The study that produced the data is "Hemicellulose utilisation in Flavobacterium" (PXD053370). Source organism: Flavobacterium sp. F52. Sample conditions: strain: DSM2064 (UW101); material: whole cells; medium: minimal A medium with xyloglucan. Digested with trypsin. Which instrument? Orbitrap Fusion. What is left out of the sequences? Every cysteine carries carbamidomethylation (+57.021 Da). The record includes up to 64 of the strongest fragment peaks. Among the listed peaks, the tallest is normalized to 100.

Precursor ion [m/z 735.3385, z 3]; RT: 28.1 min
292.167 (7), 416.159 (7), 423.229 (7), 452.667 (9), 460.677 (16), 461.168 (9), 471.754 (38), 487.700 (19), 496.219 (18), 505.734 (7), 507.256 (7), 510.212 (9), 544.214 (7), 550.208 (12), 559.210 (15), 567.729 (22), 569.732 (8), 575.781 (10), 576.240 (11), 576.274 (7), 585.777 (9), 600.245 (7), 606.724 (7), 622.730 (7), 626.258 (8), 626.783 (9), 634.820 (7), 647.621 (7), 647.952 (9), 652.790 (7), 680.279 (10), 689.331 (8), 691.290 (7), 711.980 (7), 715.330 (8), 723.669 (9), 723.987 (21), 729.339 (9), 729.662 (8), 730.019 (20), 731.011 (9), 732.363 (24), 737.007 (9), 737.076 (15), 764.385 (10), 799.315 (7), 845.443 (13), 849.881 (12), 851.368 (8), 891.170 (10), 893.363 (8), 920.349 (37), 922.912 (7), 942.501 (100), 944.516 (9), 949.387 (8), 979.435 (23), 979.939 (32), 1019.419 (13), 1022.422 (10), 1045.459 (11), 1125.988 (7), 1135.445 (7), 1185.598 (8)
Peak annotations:
y6 732.363
y7 845.443
y7++ 423.229
y8 942.501
y8++ 471.754
y10 1185.598
b3 416.159
b4 544.214
b5 691.290
b7 920.349
b7++ 460.677
b8 1019.419
b8++ 510.212
b9++ 567.729
b11++ 680.279
y6-NH3 715.330
b9-NH3++ 559.210
prec-H2O+++ 729.339
prec-NH3+++ 729.662
Top candidate: DYHQFDNVDQPINNPYPK
Match probability: 99%
Elemental formula: C99H138N26O32 | Theoretical neutral mass: 2202.9970 Da | Intensity explained: 43% | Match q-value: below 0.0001